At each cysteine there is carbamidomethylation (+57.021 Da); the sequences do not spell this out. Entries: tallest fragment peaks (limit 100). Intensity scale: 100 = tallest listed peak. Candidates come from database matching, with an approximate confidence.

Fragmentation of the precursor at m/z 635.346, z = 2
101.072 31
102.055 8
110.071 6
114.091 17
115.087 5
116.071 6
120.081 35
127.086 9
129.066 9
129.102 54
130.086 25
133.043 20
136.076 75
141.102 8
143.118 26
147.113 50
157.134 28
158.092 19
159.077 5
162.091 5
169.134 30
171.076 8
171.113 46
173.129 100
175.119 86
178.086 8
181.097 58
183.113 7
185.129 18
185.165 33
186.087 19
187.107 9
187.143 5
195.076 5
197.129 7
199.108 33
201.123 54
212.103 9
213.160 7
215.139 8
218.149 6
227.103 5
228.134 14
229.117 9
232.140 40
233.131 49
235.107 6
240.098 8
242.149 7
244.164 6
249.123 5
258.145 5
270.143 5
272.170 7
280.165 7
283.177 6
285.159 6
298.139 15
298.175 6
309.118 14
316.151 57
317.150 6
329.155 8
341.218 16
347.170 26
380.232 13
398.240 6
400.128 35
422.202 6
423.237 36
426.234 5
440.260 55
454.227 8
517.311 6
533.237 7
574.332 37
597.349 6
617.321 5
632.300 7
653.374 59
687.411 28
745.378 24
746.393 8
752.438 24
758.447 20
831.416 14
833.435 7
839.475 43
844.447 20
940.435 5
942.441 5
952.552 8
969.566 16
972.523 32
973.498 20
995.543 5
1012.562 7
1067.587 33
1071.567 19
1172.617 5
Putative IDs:
* PTVGAVLVADDGR: 0.99
Mods: none
Formula: C54H92N16O19
Monoisotopic mass: 1268.6725 Da
Matched intensity: 25%
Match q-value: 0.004
Species: Phaeodactylum tricornutum
Neutral mass: 1268.677 Da
Peaks accounted for: 175.119 -> y1; 232.140 -> y2; 347.170 -> y3; 533.237 -> y5; 632.300 -> y6; 745.378 -> y7; 844.447 -> y8; 972.523 -> y10; 1071.567 -> y11; 1172.617 -> y12; 199.108 -> b2; 298.175 -> b3; 426.234 -> b5; 158.092 -> y1-NH3; 329.155 -> y3-H2O; 181.097 -> b2-H2O; 280.165 -> b3-H2O; 171.113 -> a2; 398.240 -> a5; 228.134 -> int(VGA); 258.145 -> int(TVG); 341.218 -> int(GAVL)

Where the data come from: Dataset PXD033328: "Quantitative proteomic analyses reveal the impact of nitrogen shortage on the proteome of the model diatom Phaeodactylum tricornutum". Species sampled: Phaeodactylum tricornutum. Recorded for this sample: strain: Pt1 CCMP2561; material: cells; time: 7 days. Digestion was done with trypsin. Fragmentation by HCD; spectra measured on Q Exactive HF.